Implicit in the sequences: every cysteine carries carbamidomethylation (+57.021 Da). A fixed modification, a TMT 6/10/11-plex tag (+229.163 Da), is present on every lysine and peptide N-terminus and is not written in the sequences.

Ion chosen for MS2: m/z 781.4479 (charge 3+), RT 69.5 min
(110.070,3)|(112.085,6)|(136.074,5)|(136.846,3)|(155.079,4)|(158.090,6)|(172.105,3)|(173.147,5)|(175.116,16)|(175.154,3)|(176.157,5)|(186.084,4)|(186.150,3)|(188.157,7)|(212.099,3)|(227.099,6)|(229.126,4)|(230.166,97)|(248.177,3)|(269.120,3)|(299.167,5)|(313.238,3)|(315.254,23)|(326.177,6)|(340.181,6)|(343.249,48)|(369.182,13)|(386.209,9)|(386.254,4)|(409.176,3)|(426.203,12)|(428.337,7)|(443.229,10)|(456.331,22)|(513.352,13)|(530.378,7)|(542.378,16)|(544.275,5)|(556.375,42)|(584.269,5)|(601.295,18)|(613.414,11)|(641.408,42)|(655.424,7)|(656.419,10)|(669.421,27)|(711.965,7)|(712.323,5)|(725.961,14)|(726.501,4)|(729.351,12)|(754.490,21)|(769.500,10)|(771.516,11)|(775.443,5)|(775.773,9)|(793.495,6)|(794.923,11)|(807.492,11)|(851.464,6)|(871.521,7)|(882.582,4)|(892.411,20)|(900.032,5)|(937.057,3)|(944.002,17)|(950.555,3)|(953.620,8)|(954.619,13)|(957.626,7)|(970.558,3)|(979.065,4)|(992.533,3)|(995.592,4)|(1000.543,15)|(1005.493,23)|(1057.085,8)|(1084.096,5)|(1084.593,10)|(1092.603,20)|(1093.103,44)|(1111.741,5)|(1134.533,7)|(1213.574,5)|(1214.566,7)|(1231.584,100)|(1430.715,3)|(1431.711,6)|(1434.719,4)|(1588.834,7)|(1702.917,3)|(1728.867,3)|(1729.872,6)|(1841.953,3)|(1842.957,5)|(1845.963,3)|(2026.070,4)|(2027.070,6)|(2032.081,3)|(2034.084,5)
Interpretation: LIGQIKPELYQGTGPGGR, near certain
Calculated monoisotopic mass: 2341.3524 Da; Error: -13.0 ppm; Explained intensity: 72%; Cleavages seen: 15 of 17; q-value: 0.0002; From protein: Synaptotagmin-3 (Syt3, O35681); Precursor neutral mass: 2341.322 Da
Interpreted peaks:
- y1, 175.116
- y4, 386.209
- y5, 443.229
- y6, 544.275
- y7, 601.295
- y8, 729.351
- y9, 892.411
- y10, 1005.493
- y11, 1134.533
- y12, 1231.584
- y13, 1588.834
- y13++, 794.923
- y14++, 851.464
- y16++, 944.002
- y17++, 1000.543
- b1, 343.249
- b2, 456.331
- b3, 513.352
- b4, 641.408
- b5, 754.490
- b6, 1111.741
- b6++, 556.375
- b8++, 669.421
- b9++, 725.961
- b10++, 807.492
- b11++, 871.521
- b12++, 900.032
- b13++, 950.555
- b14++, 979.065
- y1-NH3, 158.090
- y4-NH3, 369.182
- y5-NH3, 426.203
- y7-NH3, 584.269
- y8-NH3, 712.323
- y12-H2O, 1213.574
- y12-NH3, 1214.566
- b14-NH3++, 970.558
- a1, 315.254
- a2, 428.337
- a4, 613.414
- precursor-H2O+++, 775.443
- precursor-NH3+++, 775.773
- internal GP, 155.079
- internal GQ, 186.084
- internal GPG, 212.099
- internal PE, 227.099
- internal GPGG, 269.120
- internal IGQ, 299.167
- internal PEL, 340.181
- internal GQIK, 656.419
- Imm-R-NH3, 112.085
- Imm-Y, 136.074
- cleaved tag, 230.166

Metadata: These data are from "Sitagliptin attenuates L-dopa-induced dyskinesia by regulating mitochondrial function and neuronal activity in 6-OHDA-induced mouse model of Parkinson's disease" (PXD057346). Source species: Mus musculus. Recorded for this sample: run type: fraction series; material: striatum; mixed conditions: vehicle + L-dopa and sitagliptin + L-dopa; fraction: fraction 03. Digestion of the proteins employed trypsin. Spectra were acquired by HCD fragmentation; the instrument was Orbitrap Exploris 240.